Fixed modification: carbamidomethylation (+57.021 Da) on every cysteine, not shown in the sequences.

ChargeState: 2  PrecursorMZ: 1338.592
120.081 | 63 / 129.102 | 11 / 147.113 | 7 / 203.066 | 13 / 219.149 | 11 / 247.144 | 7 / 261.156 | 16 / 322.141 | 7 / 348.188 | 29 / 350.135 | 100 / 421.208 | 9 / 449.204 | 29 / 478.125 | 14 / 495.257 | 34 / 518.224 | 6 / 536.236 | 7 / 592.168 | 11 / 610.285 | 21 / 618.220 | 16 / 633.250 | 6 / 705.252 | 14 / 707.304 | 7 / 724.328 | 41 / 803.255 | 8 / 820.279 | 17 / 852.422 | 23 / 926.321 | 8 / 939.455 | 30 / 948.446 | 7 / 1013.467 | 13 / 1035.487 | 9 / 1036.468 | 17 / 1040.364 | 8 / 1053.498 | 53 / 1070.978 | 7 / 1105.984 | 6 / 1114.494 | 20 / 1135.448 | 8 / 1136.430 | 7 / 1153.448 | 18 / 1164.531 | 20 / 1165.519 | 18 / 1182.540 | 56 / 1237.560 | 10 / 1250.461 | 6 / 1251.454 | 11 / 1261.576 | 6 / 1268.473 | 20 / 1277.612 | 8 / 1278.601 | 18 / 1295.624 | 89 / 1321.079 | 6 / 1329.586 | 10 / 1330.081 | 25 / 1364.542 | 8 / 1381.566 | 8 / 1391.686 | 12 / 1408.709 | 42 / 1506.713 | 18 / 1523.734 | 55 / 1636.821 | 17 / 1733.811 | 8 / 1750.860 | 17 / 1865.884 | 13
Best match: SDFVSDCDNLDILENSKNDFSNK (firm, 99%)
Modifications: only the fixed ones
Monoisotopic mass: 2675.1657 Da
Observed mass: 2675.169 Da
Identified fragments:
350.135,b3
1295.624,y11
120.081,imm F
1182.540,y10
1523.734,y13
1053.498,y9
1408.709,y12
724.328,y6
495.257,y4
939.455,y8
348.188,y3
449.204,b4
1330.081,parent-NH3++
852.422,y7
610.285,y5
1268.473,b11
1164.531,y10-H2O
1114.494,y19++
1165.519,y10-NH3
1153.448,b10
1278.601,y11-NH3
1506.713,y13-NH3
1750.860,y15
1036.468,y9-NH3
1636.821,y14
261.156,y2
478.125,internal SDCD
1865.884,y16
1013.467,y17++
203.066,b2
1391.686,y12-NH3
129.102,y1-H2O
1251.454,b11-NH3
219.149,internal FV-CO
1237.560,y21++
1329.586,parent-H2O++
1035.487,y9-H2O
421.208,a4
1277.612,y11-H2O
1040.364,b9
926.321,b8
1135.448,b10-H2O
1381.566,b12
1364.542,b12-NH3
322.141,a3
247.144,internal FV
707.304,y6-NH3
1136.430,b10-NH3
536.236,b5
1070.978,y18++
147.113,y1
1105.984,y19-NH3++
633.250,b6-H2O
1250.461,b11-H2O
518.224,b5-H2O

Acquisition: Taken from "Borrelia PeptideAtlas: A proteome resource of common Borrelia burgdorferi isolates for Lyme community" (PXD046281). Origin (species): Borreliella burgdorferi. Sample conditions: run type: fraction series; strain: B31-5A4; extract: total proteome, high pH reversed-phase fractionation; fraction: fraction 10.